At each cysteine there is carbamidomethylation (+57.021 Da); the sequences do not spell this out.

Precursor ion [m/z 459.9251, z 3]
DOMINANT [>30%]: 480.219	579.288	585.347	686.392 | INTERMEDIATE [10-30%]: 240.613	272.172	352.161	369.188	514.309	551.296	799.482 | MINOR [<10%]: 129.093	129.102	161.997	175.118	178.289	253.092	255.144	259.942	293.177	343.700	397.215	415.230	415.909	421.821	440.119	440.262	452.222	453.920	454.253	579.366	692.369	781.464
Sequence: HDVQVLTAK[+114.0429]PR [99%]
Modifications: a diglycine remnant of ubiquitin on K9; Formula: C59H100N20O18; Calculated mass: 1376.7524 Da; Error: +0.7 ppm; Share of listed intensity explained: 88%; Backbone bonds with an ion: 9 of 10; From protein: Chondroitin sulfate proteoglycan 4 (Cspg4, Q8VHY0); Residues: 2260-2270
Fragment ions: 175.118 (y1), 272.172 (y2), 514.309 (y3), 585.347 (y4), 293.177 (y4²⁺), 686.392 (y5), 343.700 (y5²⁺), 799.482 (y6), 253.092 (b2), 352.161 (b3), 480.219 (b4), 240.613 (b4²⁺), 579.288 (b5), 692.369 (b6), 397.215 (b7²⁺), 255.144 (y2-NH3), 781.464 (y6-H2O), 452.222 (a4), 551.296 (a5), 453.920 (precursor-H2O³⁺), 454.253 (precursor-NH3³⁺), 415.230 (int TAK[+114.0429])

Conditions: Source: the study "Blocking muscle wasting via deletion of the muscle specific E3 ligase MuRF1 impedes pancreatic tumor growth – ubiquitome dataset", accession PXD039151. The sample was sourced from Mus musculus. Recorded for this sample: material: tibialis anterior muscle (pooled); extract: diGly (K-ε-GG) ubiquitin remnant peptide enrichment. Enzyme used for proteolysis: trypsin. Peptides were fragmented with HCD and the spectra were recorded on Orbitrap Fusion Lumos.